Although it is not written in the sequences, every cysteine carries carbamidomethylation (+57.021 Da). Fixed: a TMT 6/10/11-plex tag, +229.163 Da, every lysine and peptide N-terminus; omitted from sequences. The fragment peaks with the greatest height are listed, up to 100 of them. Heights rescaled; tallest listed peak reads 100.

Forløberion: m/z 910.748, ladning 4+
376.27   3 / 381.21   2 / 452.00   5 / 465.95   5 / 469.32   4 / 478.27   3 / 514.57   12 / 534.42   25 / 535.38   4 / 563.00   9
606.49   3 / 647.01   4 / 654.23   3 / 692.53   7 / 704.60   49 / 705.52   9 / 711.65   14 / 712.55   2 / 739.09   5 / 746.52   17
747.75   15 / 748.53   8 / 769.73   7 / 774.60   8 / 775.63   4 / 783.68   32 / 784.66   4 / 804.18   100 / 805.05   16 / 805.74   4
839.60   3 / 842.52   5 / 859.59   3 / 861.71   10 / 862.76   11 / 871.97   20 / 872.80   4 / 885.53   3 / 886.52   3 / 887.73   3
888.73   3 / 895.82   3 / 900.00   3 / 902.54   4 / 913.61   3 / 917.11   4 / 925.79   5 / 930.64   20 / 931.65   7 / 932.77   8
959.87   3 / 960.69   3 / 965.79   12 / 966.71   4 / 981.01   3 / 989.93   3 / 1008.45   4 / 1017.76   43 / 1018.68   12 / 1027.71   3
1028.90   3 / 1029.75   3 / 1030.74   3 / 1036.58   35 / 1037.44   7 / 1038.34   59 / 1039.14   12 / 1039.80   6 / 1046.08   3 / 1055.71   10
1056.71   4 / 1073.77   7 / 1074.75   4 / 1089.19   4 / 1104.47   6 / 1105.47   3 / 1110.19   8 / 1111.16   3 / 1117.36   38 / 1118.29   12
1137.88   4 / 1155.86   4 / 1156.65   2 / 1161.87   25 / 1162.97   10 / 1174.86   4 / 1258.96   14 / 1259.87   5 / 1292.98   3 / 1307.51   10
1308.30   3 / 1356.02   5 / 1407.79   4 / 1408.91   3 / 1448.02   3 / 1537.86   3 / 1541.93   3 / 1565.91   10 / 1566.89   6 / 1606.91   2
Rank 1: TARPFGAPPPADSAPQQN[Deamidated]GQPLRPLVPDASK (98%)
Modifications: deamidation on N18 | Chemical formula: C156[13C]8H261N43[15N]2O48 | Calculated mass: 3638.9575 Da | Explained intensity: 69% | Bonds covered: 19 of 30 | Species: Homo sapiens | Measured neutral mass: 3638.963 Da | Stretches of unproven order: T1-R3, P4-G6, P10-A11, P15-Q16, P21-R23, P24-L25, P27-D28, A29-S30
Peak identities: 376.27 -> y(1), 534.42 -> y(3), 746.52 -> y(5), 1055.71 -> y(8), 711.65 -> y(11)++, 1606.91 -> y(13), 804.18 -> y(13)++, 861.71 -> y(14)++, 925.79 -> y(15)++, 1038.34 -> y(17)++, 1073.77 -> y(18)++, 1117.36 -> y(19)++, 1174.86 -> y(20)++, 1258.96 -> y(22)++, 1307.51 -> y(23)++, 871.97 -> y(23)+++, 1356.02 -> y(24)++, 1541.93 -> y(28)++, 859.59 -> b(6), 930.64 -> b(7), 1027.71 -> b(8), 514.57 -> b(8)++, 563.00 -> b(9)++, 1407.79 -> b(12), 704.60 -> b(12)++, 1565.91 -> b(14), 1017.76 -> b(18)++, 1046.08 -> b(19)++, 1110.19 -> b(20)++, 862.76 -> b(23)+++, 932.77 -> b(25)+++, 1448.02 -> b(26)++, 965.79 -> b(26)+++, 1036.58 -> b(28)+++, 842.52 -> b(6)-NH3, 913.61 -> b(7)-NH3, 774.60 -> a(5) or b(14)-H2O++, 783.68 -> b(14)++ or y(20)+++, 535.38 -> y(3) 13C, 931.65 -> b(7) 13C, 1056.71 -> y(8) 13C, 1408.91 -> b(12) 13C, 1566.89 -> b(14) 13C

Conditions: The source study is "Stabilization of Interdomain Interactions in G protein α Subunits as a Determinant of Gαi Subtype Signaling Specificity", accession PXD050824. Sample: Homo sapiens. The protease used was trypsin. Instrument = Orbitrap Fusion; fragmentation = CID. Fragment m/z values are accurate only to about 0.5.